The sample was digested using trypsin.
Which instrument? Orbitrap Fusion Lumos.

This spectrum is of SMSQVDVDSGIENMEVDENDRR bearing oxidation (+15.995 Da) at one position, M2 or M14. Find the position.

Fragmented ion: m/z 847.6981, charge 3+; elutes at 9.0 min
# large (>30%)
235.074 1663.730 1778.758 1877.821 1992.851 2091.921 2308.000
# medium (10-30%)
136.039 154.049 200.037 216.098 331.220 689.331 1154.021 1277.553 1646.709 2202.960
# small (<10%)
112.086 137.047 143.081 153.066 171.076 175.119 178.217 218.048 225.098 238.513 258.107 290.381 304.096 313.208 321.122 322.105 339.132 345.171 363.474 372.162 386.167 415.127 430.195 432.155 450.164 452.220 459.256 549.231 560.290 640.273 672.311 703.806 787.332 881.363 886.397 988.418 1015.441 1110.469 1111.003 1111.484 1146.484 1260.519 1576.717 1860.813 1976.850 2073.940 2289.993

The fragment evidence, y14 at 1663.730, y16 at 1877.821 and y17 at 1992.851, agrees with M2 but not with M14. The residue carrying it is M2: SM(+15.99)SQVDVDSGIENMEVDENDRR.

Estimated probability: 0.99
What each peak is:
175.12 y1
331.22 y2
560.29 y4
689.33 y5
345.17 y5^2
452.22 y7^2
1277.55 y10
703.81 y11^2
1576.72 y13
1663.73 y14
1778.76 y15
1877.82 y16
1992.85 y17
2091.92 y18
1154.02 y20^2
235.07 b2
322.11 b3
450.16 b4
549.23 b5
313.21 y2-H2O
672.31 y5-NH3
787.33 y6-NH3
886.40 y7-NH3
1015.44 y8-NH3
1146.48 y9-NH3
1260.52 y10-NH3
1646.71 y14-NH3
881.36 y15-NH3^2
1860.81 y16-NH3
988.42 y17-NH3^2
2202.96 y19-NH3
2289.99 y20-NH3
171.08 b2-CH4SO
258.11 b3-CH4SO
304.10 b3-H2O
386.17 b4-CH4SO
432.16 b4-H2O
216.10 internal SQ
430.20 internal SQVD
112.09 Imm-R-NH3